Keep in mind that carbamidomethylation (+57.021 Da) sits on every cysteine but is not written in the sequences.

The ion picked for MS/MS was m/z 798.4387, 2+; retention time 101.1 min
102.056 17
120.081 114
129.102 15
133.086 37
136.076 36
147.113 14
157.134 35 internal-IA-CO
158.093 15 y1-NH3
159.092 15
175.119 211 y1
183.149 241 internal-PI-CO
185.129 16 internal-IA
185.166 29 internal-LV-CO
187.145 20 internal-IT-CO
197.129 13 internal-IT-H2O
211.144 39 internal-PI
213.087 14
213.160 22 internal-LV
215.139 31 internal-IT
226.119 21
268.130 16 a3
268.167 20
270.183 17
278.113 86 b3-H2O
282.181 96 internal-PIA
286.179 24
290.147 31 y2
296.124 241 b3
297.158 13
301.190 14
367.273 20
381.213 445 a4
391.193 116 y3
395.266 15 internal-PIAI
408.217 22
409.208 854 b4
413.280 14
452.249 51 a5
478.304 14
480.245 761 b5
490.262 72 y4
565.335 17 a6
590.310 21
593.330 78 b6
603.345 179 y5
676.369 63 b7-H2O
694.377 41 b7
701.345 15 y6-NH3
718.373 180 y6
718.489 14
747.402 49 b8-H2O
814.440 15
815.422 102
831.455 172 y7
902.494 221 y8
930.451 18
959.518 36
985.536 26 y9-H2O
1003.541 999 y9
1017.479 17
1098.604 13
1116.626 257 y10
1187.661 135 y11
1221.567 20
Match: [-17.0265]-QSPIAITALDLVTDR, confident, 99%
Molecular formula: C70H118N18O24; Theoretical neutral mass: 1594.8566 Da; Error: +3.9 ppm; Explained intensity: 89%; Cleavages seen: 12 of 14; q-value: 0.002; Order taken from the database: Q1-P3

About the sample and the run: The study's record names Physcomitrium patens and Arabidopsis thaliana. Protein digestion was performed with trypsin. The instrument in this experiment was Q Exactive.